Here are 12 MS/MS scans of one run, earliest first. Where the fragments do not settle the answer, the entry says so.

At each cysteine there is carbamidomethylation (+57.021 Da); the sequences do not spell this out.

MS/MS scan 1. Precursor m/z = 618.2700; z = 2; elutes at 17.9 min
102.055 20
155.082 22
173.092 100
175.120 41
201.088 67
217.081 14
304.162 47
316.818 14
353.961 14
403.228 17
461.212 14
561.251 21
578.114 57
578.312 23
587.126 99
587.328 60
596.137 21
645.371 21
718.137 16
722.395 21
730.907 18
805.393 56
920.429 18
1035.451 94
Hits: {"AEDDCK[GG]VER": "99%"}
Modified residues: a diglycine remnant of ubiquitin on K6 | Molecular formula: C47H78N16O21S | Residues whose order the peaks leave open: A1-E2
Fragment assignments: 173.092 -> a2, 1035.451 -> y7, 201.088 -> b2, 805.393 -> y5, 304.162 -> y2, 175.120 -> y1, 645.371 -> y4, 102.055 -> E immonium, 920.429 -> y6, 403.228 -> y3

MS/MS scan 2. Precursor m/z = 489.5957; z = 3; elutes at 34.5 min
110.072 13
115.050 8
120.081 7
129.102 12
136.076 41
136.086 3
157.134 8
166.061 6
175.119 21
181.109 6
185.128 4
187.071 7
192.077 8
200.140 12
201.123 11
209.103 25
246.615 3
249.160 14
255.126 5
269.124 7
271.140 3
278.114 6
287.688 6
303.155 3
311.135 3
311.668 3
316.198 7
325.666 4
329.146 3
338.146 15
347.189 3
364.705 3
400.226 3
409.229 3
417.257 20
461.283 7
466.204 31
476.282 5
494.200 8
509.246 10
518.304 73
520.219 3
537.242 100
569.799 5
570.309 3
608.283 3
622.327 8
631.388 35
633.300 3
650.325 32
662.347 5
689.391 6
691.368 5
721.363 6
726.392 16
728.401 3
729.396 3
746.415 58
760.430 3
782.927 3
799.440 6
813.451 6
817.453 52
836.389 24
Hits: {"AHEQALADLTK[GG]R": "99%"}
Modified residues: a diglycine remnant of ubiquitin on K11 | Molecular formula: C61H103N21O21 | Residues whose order the peaks leave open: A1-H2
Fragment assignments: 537.242 -> b5, 518.304 -> y3, 746.415 -> y5, 817.453 -> y6, 631.388 -> y4, 650.325 -> b6, 466.204 -> b4, 209.103 -> b2, 836.389 -> b8, 175.119 -> y1, 417.257 -> y2, 338.146 -> b3, 110.072 -> H immonium, 509.246 -> a5, 157.134 -> int AL-CO, 622.327 -> a6, 316.198 -> y4 2+, 269.124 -> b5 2+, 187.071 -> int AD, 799.440 -> y6-H2O, 721.363 -> b7, 181.109 -> a2, 185.128 -> int AL, 325.666 -> b6 2+, 409.229 -> y6 2+, 728.401 -> y5-H2O, 729.396 -> y5-NH3, 329.146 -> int EQA, 364.705 -> y5-H2O 2+, 633.300 -> b6-NH3, 311.135 -> int EQA-H2O, 400.226 -> y2-NH3, 520.219 -> b5-NH3

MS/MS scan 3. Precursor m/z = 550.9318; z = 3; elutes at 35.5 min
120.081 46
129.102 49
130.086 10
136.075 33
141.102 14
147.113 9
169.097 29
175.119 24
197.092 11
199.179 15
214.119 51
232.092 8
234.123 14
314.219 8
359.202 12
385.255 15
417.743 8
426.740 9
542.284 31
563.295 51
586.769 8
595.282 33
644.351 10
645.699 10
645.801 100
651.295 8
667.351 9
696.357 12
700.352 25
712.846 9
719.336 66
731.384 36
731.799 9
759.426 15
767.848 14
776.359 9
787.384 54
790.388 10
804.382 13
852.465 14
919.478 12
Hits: {"VNFTCK[GG]SHGFSPR": "99%"}
Modified residues: a diglycine remnant of ubiquitin on K6 | Molecular formula: C71H107N23O21S | Residues whose order the peaks leave open: C5-K6, G9-F10, S11-P12
Fragment assignments: 645.801 -> y10 2+, 719.336 -> y11 2+, 787.384 -> y7, 214.119 -> b2, 563.295 -> y5, 120.081 -> F immonium, 595.282 -> y9 2+, 700.352 -> y6, 175.119 -> y1, 767.848 -> y12-NH3 2+, 359.202 -> y3, 197.092 -> b2-NH3, 776.359 -> y12 2+, 651.295 -> int FTCK[GG], 586.769 -> y9-NH3 2+

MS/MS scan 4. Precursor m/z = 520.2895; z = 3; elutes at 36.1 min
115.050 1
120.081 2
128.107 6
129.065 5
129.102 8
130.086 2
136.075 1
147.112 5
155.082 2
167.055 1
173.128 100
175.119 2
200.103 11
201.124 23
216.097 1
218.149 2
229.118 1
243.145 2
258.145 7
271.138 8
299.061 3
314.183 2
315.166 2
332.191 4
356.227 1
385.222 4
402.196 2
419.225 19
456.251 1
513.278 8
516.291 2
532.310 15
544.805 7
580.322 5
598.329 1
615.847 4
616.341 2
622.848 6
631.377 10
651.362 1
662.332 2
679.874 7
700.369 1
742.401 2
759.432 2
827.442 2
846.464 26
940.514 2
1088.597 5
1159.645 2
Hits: {"SIGAAAK[GG]SQVISNAK": "99%"}
Modified residues: a diglycine remnant of ubiquitin on K7 | Molecular formula: C65H115N21O23 | Residues whose order the peaks leave open: S1-I2
Fragment assignments: 173.128 -> a2, 846.464 -> y8, 201.124 -> b2, 419.225 -> y4, 532.310 -> y5, 200.103 -> int GAA, 631.377 -> y6, 271.138 -> int GAAA, 129.102 -> y1-H2O, 544.805 -> y9 2+, 258.145 -> b3, 679.874 -> y13 2+, 147.112 -> y1, 1088.597 -> y9, 580.322 -> y10 2+, 129.065 -> int GA, 332.191 -> y3, 615.847 -> y11 2+, 218.149 -> y2, 315.166 -> y3-NH3, 130.086 -> y1-NH3, 1159.645 -> y10, 759.432 -> y7, 742.401 -> y7-NH3, 402.196 -> y4-NH3, 314.183 -> y3-H2O, 216.097 -> int SQ, 651.362 -> y12 2+

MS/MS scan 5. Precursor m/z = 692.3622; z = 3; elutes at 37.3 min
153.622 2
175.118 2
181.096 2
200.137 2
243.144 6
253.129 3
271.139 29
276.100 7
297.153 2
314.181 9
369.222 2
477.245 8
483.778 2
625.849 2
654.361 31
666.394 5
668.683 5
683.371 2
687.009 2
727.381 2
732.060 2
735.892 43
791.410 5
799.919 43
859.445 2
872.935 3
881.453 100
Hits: {"AK[GG]YQYGGLNSGRPVTPPR": "99%"}
Modified residues: a diglycine remnant of ubiquitin on K2 | Molecular formula: C91H143N29O27 | Residues whose order the peaks leave open: G7-N9, S10-R12, P13-T15
Fragment assignments: 881.453 -> y16 2+, 735.892 -> y14 2+, 799.919 -> y15 2+, 654.361 -> y13 2+, 314.181 -> b2, 477.245 -> b3, 666.394 -> y6, 668.683 -> y17 3+, 791.410 -> y15-NH3 2+, 872.935 -> y16-NH3 2+, 369.222 -> y3, 483.778 -> y9 2+, 625.849 -> y12 2+, 297.153 -> b2-NH3, 727.381 -> y14-NH3 2+, 175.118 -> y1

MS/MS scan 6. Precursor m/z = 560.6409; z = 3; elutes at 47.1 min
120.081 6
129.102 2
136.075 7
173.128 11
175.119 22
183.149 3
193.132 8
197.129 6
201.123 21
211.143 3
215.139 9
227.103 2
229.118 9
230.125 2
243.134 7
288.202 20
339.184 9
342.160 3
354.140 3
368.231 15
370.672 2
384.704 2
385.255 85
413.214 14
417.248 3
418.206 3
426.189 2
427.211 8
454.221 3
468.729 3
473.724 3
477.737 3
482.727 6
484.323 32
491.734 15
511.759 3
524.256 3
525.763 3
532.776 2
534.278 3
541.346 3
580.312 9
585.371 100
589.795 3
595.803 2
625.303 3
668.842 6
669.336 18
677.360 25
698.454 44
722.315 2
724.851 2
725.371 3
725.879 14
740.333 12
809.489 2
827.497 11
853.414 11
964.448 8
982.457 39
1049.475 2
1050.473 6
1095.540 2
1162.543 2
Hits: {"SGK[GG]HTDLEITVPIR": "99%"}
Modified residues: a diglycine remnant of ubiquitin on K3 | Molecular formula: C72H122N22O24 | Residues whose order the peaks leave open: S1-H4
Fragment assignments: 585.371 -> y5, 385.255 -> y3, 698.454 -> y6, 982.457 -> b8, 484.323 -> y4, 175.119 -> y1, 201.123 -> int TV, 288.202 -> y2, 491.734 -> b8 2+, 368.231 -> y3-NH3, 740.333 -> b6, 173.128 -> int TV-CO, 853.414 -> b7, 827.497 -> y7, 229.118 -> int DL, 215.139 -> int IT, 193.132 -> y3 2+, 964.448 -> b8-H2O, 427.211 -> b7 2+, 243.134 -> int LE, 482.727 -> b8-H2O 2+, 197.129 -> int VP, 524.256 -> b4, 625.303 -> b5, 589.795 -> b10-H2O 2+, 211.143 -> int PI, 418.206 -> b7-H2O 2+, 183.149 -> int PI-CO, 354.140 -> int HTD, 809.489 -> y7-H2O, 1095.540 -> b9, 722.315 -> b6-H2O, 370.672 -> b6 2+

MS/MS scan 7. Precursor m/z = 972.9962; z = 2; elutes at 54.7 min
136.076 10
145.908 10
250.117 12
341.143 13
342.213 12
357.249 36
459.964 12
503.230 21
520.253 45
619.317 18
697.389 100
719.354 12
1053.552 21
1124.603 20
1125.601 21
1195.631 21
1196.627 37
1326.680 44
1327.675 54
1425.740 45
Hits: {"NYK[GG]VMAAENIPENPLK": "90%"}
Modified residues: a diglycine remnant of ubiquitin on K3 | Molecular formula: C85H137N23O27S | Residues whose order the peaks leave open: N1-K3, E8-I10, P11-N13, P14-K16
Fragment assignments: 697.389 -> y6, 1327.675 -> y12 isotope, 1425.740 -> y13, 520.253 -> b3, 1326.680 -> y12, 357.249 -> y3, 1195.631 -> y11, 1125.601 -> y10 isotope, 1053.552 -> y9, 503.230 -> b3-NH3, 1124.603 -> y10, 619.317 -> b4, 341.143 -> int PEN, 342.213 -> int K[GG]V, 250.117 -> a2, 136.076 -> Y immonium

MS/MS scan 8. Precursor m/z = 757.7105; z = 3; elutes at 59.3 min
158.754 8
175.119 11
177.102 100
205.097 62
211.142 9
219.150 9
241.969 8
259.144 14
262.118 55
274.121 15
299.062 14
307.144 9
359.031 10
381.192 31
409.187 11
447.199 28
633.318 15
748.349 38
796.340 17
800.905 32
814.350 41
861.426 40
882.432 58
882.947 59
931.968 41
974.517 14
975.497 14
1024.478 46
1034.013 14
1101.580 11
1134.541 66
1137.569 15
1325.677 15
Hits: {"GFGFVYFQSHDAADK[GG]AAVVK": "70%", "GFGFVYFQSHDAADKAAVVK[GG]": "20%"}
Positional isomers that this scan does not fully resolve.
Fragment assignments (best match): 177.102 -> a2, 205.097 -> b2, 882.432 -> y15 2+, 262.118 -> b3, 931.968 -> y16 2+, 800.905 -> y14 2+, 381.192 -> a4, 1325.677 -> y12, 1034.013 -> y18 2+, 1101.580 -> y10, 409.187 -> b4

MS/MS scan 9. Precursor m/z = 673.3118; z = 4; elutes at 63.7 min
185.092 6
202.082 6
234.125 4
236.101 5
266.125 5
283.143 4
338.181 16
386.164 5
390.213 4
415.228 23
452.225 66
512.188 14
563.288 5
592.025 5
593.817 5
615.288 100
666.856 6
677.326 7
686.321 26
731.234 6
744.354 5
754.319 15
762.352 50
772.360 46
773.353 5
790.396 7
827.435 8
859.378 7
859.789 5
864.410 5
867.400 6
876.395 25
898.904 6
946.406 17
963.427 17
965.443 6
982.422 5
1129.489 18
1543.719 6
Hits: {"TAK[GG]FDILEHQMDPSSNFYNYR": "99%"}
Modified residues: a diglycine remnant of ubiquitin on K3 | Molecular formula: C119H172N32O38S | Residues whose order the peaks leave open: T1-K3, F4-D5, L7-D12, P13-S14, Y20-R21
Fragment assignments: 615.288 -> y4, 452.225 -> y3, 762.352 -> y5, 772.360 -> b12 2+, 876.395 -> y6, 415.228 -> b3, 1129.489 -> y9-H2O, 946.406 -> y7-NH3, 963.427 -> y7, 338.181 -> y2, 512.188 -> int HQMD, 859.378 -> y6-NH3, 677.326 -> b5, 790.396 -> b6, 898.904 -> b15-H2O 2+, 1543.719 -> b12, 185.092 -> int PS, 202.082 -> int SN, 864.410 -> b14 2+, 266.125 -> int HQ, 386.164 -> int PSSN, 390.213 -> int K[GG]F

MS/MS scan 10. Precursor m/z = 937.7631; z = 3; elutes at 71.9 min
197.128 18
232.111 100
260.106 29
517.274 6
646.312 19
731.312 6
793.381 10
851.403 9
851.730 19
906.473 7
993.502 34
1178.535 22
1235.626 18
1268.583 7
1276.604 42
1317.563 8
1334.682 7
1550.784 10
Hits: {"CVPVVCDSSQESEVK[GG]SLFEQVDR": "90%"}
Modified residues: a diglycine remnant of ubiquitin on K15 | Molecular formula: C116H187N33O44S2 | Residues whose order the peaks leave open: C1-V2, P3-V4, V5-E11, S12-E13, Q20-R23
Fragment assignments: 232.111 -> a2, 1276.604 -> y21 2+, 993.502 -> y8, 260.106 -> b2, 1178.535 -> y19 2+, 851.730 -> y21 3+ isotope, 646.312 -> y5, 197.128 -> int VP, 1235.626 -> y9, 1550.784 -> y12, 793.381 -> y6, 851.403 -> y21 3+, 906.473 -> y7, 1334.682 -> y10, 517.274 -> y4

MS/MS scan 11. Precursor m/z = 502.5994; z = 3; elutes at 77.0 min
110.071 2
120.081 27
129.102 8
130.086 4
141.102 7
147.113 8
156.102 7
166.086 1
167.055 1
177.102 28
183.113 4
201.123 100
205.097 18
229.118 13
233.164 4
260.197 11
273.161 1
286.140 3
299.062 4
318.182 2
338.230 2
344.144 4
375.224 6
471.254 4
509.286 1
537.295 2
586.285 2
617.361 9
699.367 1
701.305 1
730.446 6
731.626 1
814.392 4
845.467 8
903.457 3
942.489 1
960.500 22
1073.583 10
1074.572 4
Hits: {"DIGFLDDLK[GG]DLK": "99%"}
Modified residues: a diglycine remnant of ubiquitin on K9 | Molecular formula: C67H108N16O23 | Residues whose order the peaks leave open: D1-I2
Fragment assignments: 201.123 -> a2, 177.102 -> int GF-CO, 120.081 -> F immonium, 960.500 -> y7, 205.097 -> int GF, 229.118 -> b2, 260.197 -> y2, 1073.583 -> y8, 617.361 -> y4, 845.467 -> y6, 147.113 -> y1, 129.102 -> y1-H2O, 730.446 -> y5, 375.224 -> y3, 344.144 -> int LDD, 471.254 -> int DLK[GG], 130.086 -> y1-NH3, 286.140 -> b3, 318.182 -> int IGF, 537.295 -> y8 2+, 586.285 -> int DDLK[GG], 942.489 -> y7-H2O

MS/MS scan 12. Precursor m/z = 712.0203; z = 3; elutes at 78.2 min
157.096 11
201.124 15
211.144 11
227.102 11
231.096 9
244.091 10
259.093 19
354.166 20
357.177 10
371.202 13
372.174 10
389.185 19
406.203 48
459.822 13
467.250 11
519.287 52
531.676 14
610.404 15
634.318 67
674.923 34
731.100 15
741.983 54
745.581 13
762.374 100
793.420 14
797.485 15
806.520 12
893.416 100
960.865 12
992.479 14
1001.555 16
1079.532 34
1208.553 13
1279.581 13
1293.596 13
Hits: {"EELLK[GG]QAESVMQDLGSSR": "99%"}
Modified residues: a diglycine remnant of ubiquitin on K5 | Molecular formula: C87H148N26O34S | Residues whose order the peaks leave open: L4-Q6, G15-R18
Fragment assignments: 893.416 -> y8, 762.374 -> y7, 634.318 -> y6, 519.287 -> y5, 406.203 -> y4, 1079.532 -> y10, 354.166 -> b3-H2O, 389.185 -> y4-NH3, 259.093 -> b2, 992.479 -> y9, 371.202 -> int K[GG]Q, 1208.553 -> y11, 1279.581 -> y12, 467.250 -> b4-H2O, 357.177 -> int QDL, 372.174 -> b3, 244.091 -> int QD, 231.096 -> a2

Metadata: The sample was obtained from Mus musculus. Recorded for this sample: material: macrophages; treatment: vehicle (PBS); extract: K-ε-GG ubiquitin remnant peptide enrichment. The digest was prepared with trypsin. The peptide ions were fragmented by HCD; the mass spectrometer was Q Exactive.